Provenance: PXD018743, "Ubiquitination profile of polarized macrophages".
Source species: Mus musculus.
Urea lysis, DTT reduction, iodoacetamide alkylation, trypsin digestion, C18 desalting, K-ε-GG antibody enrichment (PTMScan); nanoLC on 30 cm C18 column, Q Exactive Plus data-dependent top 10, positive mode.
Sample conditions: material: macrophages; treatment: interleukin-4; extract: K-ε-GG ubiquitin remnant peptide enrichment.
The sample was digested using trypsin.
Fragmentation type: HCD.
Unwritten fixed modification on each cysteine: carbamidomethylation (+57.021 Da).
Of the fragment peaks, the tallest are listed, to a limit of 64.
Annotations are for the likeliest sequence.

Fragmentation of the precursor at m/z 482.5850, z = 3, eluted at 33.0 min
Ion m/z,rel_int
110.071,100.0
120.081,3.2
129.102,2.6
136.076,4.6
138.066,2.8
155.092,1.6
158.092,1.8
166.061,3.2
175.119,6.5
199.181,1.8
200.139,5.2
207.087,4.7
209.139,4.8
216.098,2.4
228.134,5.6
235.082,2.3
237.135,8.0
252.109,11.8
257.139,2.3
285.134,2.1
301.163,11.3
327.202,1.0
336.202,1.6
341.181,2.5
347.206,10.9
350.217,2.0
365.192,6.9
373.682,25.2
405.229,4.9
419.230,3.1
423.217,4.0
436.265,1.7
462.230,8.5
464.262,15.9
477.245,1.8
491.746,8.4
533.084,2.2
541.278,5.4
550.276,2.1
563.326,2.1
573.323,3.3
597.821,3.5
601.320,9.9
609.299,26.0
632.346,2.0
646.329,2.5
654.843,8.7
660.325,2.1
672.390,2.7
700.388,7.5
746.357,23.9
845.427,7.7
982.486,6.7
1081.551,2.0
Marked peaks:
ion	m/z
y1+ +R	175.119
y3+ +AT	347.206
y4+ +D	462.230
y5+ +F	609.299
y6+ +H	746.357
y6++	373.682
y7+ +V	845.427
y7++	423.217
y8+ +H	982.486
y8++	491.746
y9+ +V	1081.551
y9++	541.278
y10++ +I	597.821
y11++ +N	654.843
b2+ +HN	252.109
b3+ +I	365.192
b4+ +V	464.262
b5+ +H	601.320
b5++	301.163
b6+ +V	700.388
b7++ +H	419.230
b9++ +FD	550.276
y1-NH3+	158.092
y11-NH3++	646.329
b2-NH3+	235.082
a4+	436.265
a5+	573.323
a6+	672.390
internal NI-CO	200.139
internal VH-CO	209.139
internal NI	228.134
internal VH	237.135
internal HF-CO	257.139
internal HF	285.134
internal NIV	327.202
internal VHV	336.202
internal IVH	350.217
imm(H)	110.071
imm(F)	120.081
Proposed sequence: HNIVHVHFDATR (prob. 99%)
Modifications: none
Molecular formula: C64H96N22O17
Calculated mass: 1444.7324 Da
Precursor error: +0.5 ppm
Share of listed intensity explained: 90%
Cleavages seen: 10 of 11
Protein: WD repeat and FYVE domain-containing protein 2 (Wdfy2, Q8BUB4)
Protein positions: 367-378
Protein's organism: Mus musculus
Stretches of unproven order: A10-T11